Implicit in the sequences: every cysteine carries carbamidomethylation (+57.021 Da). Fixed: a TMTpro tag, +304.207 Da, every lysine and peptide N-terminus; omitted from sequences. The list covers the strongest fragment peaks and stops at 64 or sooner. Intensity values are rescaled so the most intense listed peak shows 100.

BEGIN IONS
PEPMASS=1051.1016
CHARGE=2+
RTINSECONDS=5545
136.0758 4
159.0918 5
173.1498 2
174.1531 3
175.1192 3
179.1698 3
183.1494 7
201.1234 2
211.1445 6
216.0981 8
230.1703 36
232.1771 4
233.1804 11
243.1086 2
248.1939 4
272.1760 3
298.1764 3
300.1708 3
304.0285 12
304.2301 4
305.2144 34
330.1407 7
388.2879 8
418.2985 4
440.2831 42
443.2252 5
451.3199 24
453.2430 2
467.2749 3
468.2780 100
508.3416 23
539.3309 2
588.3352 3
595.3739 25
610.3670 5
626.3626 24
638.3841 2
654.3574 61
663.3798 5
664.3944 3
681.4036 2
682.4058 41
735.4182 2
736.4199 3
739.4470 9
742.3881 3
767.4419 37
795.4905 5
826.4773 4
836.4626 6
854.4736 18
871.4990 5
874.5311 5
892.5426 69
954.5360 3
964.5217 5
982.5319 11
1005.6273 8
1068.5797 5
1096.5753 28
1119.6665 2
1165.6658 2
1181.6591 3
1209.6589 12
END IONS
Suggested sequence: YWLSQNLPISSGK 99%
Mods: only the fixed ones
Elemental formula: C85[13C]14H155N19[15N]4O26
Theoretical neutral mass: 2100.1865 Da
Error: +1.0 ppm
Intensity explained: 83%
Source protein: 3-mercaptopyruvate sulfurtransferase (Mpst, P97532)
Observed mass: 2100.189 Da
Residues the ladder does not order: none
Fragment ions: 136.0758 is imm(Y); 159.0918 is imm(W); 183.1494 is internal LP-CO; 201.1234 is internal LS; 211.1445 is internal LP; 216.0981 is internal SQ; 243.1086 is internal QN; 272.1760 is internal WL-CO; 298.1764 is internal PIS; 300.1708 is internal WL; 305.2144 is whole tag; 330.1407 is internal SQN; 440.2831 is a1+; 443.2252 is internal LSQN; 451.3199 is y1+; 453.2430 is internal QNLP; 468.2780 is b1+; 508.3416 is y2+; 595.3739 is y3+; 626.3626 is a2+; 654.3574 is b2+; 664.3944 is y4-H2O+; 682.4058 is y4+; 739.4470 is a3+; 767.4419 is b3+; 795.4905 is y5+; 826.4773 is a4+; 836.4626 is b4-H2O+; 854.4736 is b4+; 874.5311 is y6-H2O+; 892.5426 is y6+; 954.5360 is a5+; 964.5217 is b5-H2O+; 982.5319 is b5+; 1005.6273 is y7+; 1068.5797 is a6+; 1096.5753 is b6+; 1119.6665 is y8+; 1181.6591 is a7+; 1209.6589 is b7+

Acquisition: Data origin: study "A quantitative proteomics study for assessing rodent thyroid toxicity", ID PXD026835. The biological source of the sample is Rattus norvegicus. Recorded for this sample: strain: Wistar (RjHan:WI), male; material: liver; fraction: 1. Cleaved with trypsin. Acquisition: HCD on Q Exactive HF.